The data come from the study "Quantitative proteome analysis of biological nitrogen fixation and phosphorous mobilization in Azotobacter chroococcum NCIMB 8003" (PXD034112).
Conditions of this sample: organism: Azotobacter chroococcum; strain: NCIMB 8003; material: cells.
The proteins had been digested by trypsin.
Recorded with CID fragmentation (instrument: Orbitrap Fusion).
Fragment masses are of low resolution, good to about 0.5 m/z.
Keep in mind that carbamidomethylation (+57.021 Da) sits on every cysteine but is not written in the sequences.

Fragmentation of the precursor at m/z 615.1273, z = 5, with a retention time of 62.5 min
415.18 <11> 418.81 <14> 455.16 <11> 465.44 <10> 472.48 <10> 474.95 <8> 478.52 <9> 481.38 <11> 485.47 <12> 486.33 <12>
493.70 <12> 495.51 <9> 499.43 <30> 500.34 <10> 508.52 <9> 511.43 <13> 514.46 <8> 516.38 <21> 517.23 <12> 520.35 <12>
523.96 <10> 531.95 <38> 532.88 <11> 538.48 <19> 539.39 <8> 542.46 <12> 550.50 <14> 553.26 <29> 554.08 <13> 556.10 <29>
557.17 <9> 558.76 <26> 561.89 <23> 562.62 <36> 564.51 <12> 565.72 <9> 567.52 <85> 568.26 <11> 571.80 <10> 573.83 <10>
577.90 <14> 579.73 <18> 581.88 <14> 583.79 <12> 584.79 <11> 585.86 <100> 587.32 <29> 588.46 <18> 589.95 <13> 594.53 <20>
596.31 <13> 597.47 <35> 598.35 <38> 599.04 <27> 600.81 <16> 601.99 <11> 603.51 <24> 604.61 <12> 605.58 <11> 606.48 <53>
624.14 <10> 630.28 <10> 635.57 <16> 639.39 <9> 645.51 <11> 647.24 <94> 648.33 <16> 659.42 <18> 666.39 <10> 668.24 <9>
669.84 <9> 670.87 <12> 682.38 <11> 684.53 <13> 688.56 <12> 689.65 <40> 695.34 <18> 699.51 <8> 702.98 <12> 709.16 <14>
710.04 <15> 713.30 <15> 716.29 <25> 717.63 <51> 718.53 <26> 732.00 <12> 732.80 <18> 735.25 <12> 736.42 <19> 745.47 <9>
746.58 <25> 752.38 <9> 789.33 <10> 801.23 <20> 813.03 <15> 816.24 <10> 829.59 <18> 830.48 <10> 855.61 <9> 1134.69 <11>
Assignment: FGISREEQDALAAASQQKAVAAIEAGHFR [near certain, 98%]
Precursor error: +13.5 ppm
Intensity explained: 21%
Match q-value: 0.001
Order taken from the database: F1-D9, L11-A12, A13-I23, G26-R29
Peak labels: 516.38 [y4], 531.95 [b9^2+], 567.52 [b10^2+], 585.86 [y17^3+], 587.32 [y5], 647.24 [y19^3+], 716.29 [y6]